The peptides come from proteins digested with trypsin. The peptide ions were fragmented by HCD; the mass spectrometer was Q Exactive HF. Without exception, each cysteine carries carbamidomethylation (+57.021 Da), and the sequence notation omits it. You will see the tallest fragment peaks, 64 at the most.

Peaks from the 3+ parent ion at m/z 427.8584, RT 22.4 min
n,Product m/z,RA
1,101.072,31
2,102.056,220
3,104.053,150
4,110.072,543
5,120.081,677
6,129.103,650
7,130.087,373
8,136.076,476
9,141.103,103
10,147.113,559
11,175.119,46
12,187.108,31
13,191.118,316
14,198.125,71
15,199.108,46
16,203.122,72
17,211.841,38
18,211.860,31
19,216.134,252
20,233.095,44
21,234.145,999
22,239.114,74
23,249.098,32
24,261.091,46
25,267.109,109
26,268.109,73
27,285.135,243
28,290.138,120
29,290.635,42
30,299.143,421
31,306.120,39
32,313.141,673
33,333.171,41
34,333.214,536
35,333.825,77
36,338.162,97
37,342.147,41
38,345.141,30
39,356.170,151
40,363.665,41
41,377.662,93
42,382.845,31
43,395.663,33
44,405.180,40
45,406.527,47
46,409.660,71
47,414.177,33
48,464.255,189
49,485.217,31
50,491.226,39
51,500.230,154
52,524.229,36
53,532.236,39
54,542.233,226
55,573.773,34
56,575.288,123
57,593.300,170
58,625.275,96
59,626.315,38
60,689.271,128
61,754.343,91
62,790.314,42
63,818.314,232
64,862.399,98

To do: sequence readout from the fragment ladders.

The precursor ion at m/z 427.8584 carries charge 3+, so its neutral mass is 1280.553 Da.

y ions read from the C-terminal end; the starting point is water plus a proton (19.018):
y1 147.113: +128.095 = K
y2 234.145: +87.032 = S
y3 333.214: +99.069 = V
y4 464.255: +131.041 = M
y5 593.300: +129.045 = E
From the final y ion to the whole peptide (MH+): 688.26 = a gap, not read here

From a start of one proton (1.007), the b ions read from the N-terminal end:
b(n) 356.170: +355.163 = a gap, not read here
b(n) 485.217: +129.047 = E
b(n) 542.233: +57.016 = G
b(n) 689.271: +147.038 = M(+15.99)
b(n) 818.314: +129.043 = E

From these steps alone: [355.163 Da]EGM(+15.99)EMVSK.

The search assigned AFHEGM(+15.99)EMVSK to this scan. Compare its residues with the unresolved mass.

355.163 = AFH (calculated 355.164)
Total: 1280.553 Da calculated, 1280.553 Da from the precursor.

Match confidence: high
Peak labels: 234.145: y2, 120.081: immonium F, 129.103: y1-H2O, 147.113: y1, 110.072: immonium H, 333.214: y3, 130.087: y1-NH3, 191.118: a2, 216.134: y2-H2O, 285.135: internal FH, 818.314: b7, 542.233: b5, 102.056: immonium E, 464.255: y4, 593.300: y5, 500.230: y9-CH4SO++, 356.170: b3, 104.053: immonium M, 689.271: b6, 575.288: y5-H2O, 267.109: internal HE, 862.399: y8-CH4SO, 338.162: b3-H2O, 625.275: b6-CH4SO, 239.114: internal HE-CO, 409.660: b7++, 406.527: prec-CH4SO+++, 261.091: internal EM, 233.095: internal EM-CO, 532.236: y9++, 524.229: b5-H2O, 414.177: internal FHE, 249.098: internal HE-H2O, 187.108: internal VS, 485.217: b4, 345.141: b6++